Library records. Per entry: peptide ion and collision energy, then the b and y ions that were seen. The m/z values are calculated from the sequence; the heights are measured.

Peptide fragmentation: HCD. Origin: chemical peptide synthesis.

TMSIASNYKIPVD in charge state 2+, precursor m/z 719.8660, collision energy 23
233.095 (I=110) "b2"
320.127 (I=150) "b3"
330.166 (I=999) "y3"
433.212 (I=30) "b4"
443.250 (I=60) "y4"
504.249 (I=50) "b5"
560.306 (I=160) "y10++"
571.345 (I=90) "y5"
603.822 (I=140) "y11++"
653.347 (I=200) "b12++"
734.408 (I=70) "y6"
848.451 (I=60) "y7"
935.483 (I=200) "y8"
996.482 (I=60) "b9"
1006.520 (I=250) "y9"
1109.566 (I=589) "b10"
1119.604 (I=260) "y10"
1206.619 (I=90) "b11"

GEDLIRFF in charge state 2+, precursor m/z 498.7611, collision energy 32
166.086 (I=320) "y1"
187.071 (I=400) "b2"
302.098 (I=410) "b3"
313.155 (I=340) "y2"
469.256 (I=330) "y3"
470.250 (I=90) "y7++"
582.340 (I=689) "y4"
684.367 (I=80) "b6"
695.424 (I=420) "y5"
810.451 (I=999) "y6"

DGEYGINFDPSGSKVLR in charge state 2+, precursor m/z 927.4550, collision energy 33
173.056 (I=50) "b2"
175.119 (I=60) "y1"
288.203 (I=40) "y2"
302.098 (I=170) "b3"
387.271 (I=30) "y3"
422.256 (I=40) "y8++"
465.162 (I=20) "b4"
515.366 (I=20) "y4"
522.183 (I=150) "b5"
602.398 (I=10) "y5"
610.325 (I=40) "y11++"
635.267 (I=40) "b6"
659.420 (I=30) "y6"
666.867 (I=10) "y12++"
695.378 (I=40) "y13++"
746.452 (I=30) "y7"
776.910 (I=40) "y14++"
843.505 (I=999) "y8"
869.942 (I=10) "y16++"
896.378 (I=20) "b8"
958.532 (I=160) "y9"
1105.600 (I=110) "y10"
1219.643 (I=240) "y11"
1332.727 (I=30) "y12"
1389.749 (I=70) "y13"